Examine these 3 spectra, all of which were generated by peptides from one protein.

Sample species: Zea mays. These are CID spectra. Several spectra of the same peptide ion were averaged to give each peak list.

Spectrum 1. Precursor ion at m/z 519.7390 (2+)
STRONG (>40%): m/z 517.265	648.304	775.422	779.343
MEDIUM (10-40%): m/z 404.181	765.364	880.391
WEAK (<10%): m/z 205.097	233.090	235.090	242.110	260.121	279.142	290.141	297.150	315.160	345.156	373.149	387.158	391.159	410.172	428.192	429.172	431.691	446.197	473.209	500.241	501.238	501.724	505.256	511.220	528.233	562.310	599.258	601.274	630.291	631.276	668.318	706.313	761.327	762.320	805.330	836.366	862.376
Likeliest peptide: GTTMMLNDR 99%
Ion assignments: {"y2": 290.141, "y3": 404.181, "y4": 517.265, "y5": 648.304, "y6": 779.343, "y7": 880.391, "b3": 260.121, "b4": 391.159, "y3-NH3": 387.158, "y4-NH3": 500.241, "y5-H2O": 630.291, "y5-NH3": 631.276, "y6-H2O": 761.327, "y6-NH3": 762.320, "y7-H2O": 862.376, "y7-H2O 2+": 431.691, "b3-H2O": 242.110, "b4-H2O": 373.149, "precursor-NH3 2+": 511.220, "internal TM-CO": 205.097, "internal TM": 233.090, "y4-NH3 13C": 501.238}

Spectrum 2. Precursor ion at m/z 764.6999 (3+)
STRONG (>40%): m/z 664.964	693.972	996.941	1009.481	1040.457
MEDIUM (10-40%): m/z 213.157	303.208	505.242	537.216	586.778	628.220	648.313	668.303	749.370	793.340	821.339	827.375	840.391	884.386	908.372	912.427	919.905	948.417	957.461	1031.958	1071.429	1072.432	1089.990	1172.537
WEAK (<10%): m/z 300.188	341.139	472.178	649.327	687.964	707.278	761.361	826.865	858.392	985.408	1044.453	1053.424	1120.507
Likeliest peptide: IVSPGADMSVYYPYTETDKR 99%
Ion assignments: {"y2": 303.208, "y5": 648.313, "y6": 749.370, "y7": 912.427, "y8": 1009.481, "y8 2+": 505.242, "y9": 1172.537, "y9 2+": 586.778, "y10 2+": 668.303, "y12 2+": 761.361, "y13 2+": 826.865, "y14 2+": 884.386, "y15 2+": 919.905, "y16 2+": 948.417, "y17 2+": 996.941, "y17 3+": 664.964, "y18 2+": 1040.457, "y18 3+": 693.972, "y19 2+": 1089.990, "b2": 213.157, "b3": 300.188, "b9": 858.392, "b10": 957.461, "b11": 1120.507, "y18-NH3 2+": 1031.958, "b9-H2O": 840.391, "internal PGAD": 341.139, "internal PGADM": 472.178, "internal PYTETD": 707.278, "y5 13C": 649.327}

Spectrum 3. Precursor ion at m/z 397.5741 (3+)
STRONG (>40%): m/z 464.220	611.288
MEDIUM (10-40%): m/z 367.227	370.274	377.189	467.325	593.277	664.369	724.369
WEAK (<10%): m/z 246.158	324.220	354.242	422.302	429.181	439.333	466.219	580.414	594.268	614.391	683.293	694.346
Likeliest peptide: KKPIIFSMAR 99%
Ion assignments: {"y2": 246.158, "y3": 377.189, "y4": 464.220, "y5": 611.288, "y6": 724.369, "b3": 354.242, "b4": 467.325, "b5": 580.414, "y5-H2O": 593.277, "y5-NH3": 594.268, "a4": 439.333, "internal PII": 324.220}

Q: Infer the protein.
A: Sucrose synthase 1 (SH-1, P04712).

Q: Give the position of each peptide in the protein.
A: GTTMMLNDR (186-194), IVSPGADMSVYYPYTETDKR (518-537), KKPIIFSMAR (566-575).

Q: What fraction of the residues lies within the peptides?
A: Together they cover 39 out of 802 residues (5%).